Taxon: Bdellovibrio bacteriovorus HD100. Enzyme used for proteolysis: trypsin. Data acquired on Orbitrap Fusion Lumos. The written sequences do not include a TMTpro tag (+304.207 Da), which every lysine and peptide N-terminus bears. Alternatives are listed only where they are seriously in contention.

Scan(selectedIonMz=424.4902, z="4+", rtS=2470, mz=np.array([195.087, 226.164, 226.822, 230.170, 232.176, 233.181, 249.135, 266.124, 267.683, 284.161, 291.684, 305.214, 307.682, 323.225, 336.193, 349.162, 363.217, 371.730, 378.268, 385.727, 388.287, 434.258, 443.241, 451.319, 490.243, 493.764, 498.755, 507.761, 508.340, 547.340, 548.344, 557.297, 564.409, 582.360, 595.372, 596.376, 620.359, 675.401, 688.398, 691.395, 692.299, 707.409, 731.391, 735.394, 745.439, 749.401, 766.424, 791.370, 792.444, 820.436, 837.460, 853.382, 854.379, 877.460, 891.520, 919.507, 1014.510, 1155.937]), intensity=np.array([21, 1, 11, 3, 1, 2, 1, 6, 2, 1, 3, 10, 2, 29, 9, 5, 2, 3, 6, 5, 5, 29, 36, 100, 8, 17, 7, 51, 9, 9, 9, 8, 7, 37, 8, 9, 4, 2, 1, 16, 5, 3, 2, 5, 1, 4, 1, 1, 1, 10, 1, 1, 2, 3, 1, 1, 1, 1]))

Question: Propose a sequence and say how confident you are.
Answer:
#1 GHATVDEVMK (0.99)

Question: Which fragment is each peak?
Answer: 451.319 is y1; 226.164 is y1^2; 582.360 is y2; 291.684 is y2^2; 336.193 is b4^2; 385.727 is b5^2; 443.241 is b6^2; 1014.510 is b7; 507.761 is b7^2; 557.297 is b8^2; 498.755 is b7-H2O^2; 305.214 is cleaved tag